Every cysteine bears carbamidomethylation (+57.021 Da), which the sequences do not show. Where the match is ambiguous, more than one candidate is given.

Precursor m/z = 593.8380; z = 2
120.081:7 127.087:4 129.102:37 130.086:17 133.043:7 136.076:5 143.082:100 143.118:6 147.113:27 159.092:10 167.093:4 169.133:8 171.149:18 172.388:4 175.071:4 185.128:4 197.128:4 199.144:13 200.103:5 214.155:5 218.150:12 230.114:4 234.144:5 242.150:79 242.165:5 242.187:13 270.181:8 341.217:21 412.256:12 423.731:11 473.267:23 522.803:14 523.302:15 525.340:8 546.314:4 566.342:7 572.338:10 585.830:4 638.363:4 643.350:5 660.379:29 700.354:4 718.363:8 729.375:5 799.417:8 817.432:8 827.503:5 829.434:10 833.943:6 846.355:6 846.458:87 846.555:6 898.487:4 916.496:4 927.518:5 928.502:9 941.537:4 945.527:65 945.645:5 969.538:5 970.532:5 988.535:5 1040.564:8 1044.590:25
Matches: {"(carb)-VVVWNRTAAK": "good, 85%", "none of these": "speculative, 15%"}
Calculated mass: 1185.6618 Da; Error: -0.3 ppm; Bonds covered: 7 of 9; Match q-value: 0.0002; Protein: Cytokine-like nuclear factor N-PAC (LOC113502935, A0A7E5WIG1); Location: 266-275; Precursor neutral mass: 1185.661 Da
Identified fragments:
m/z 147.113: y1
m/z 218.150: y2
m/z 660.379: y6
m/z 846.458: y7
m/z 423.731: y7 2+
m/z 945.527: y8
m/z 473.267: y8 2+
m/z 1044.590: y9
m/z 522.803: y9 2+
m/z 143.082: b1
m/z 242.150: b2
m/z 341.217: b3
m/z 898.487: b7
m/z 1040.564: b9
m/z 129.102: y1-H2O
m/z 130.086: y1-NH3
m/z 643.350: y6-NH3
m/z 829.434: y7-NH3
m/z 927.518: y8-H2O
m/z 928.502: y8-NH3
m/z 214.155: a2
m/z 171.149: int VV-CO
m/z 199.144: int VV
m/z 159.092: Imm-W
m/z 523.302: y9 2+ isotope

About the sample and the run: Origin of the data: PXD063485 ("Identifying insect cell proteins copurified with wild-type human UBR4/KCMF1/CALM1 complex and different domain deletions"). Biological source: Trichoplusia ni. Sample details: strain: High Five cells; material: purified recombinant human UBR4/KCMF1/CALM1 complex with copurified insect proteins; extract: HisTrap affinity and size-exclusion purification. The protease used was trypsin. Mass spectrometer Orbitrap Exploris 480, fragmentation HCD.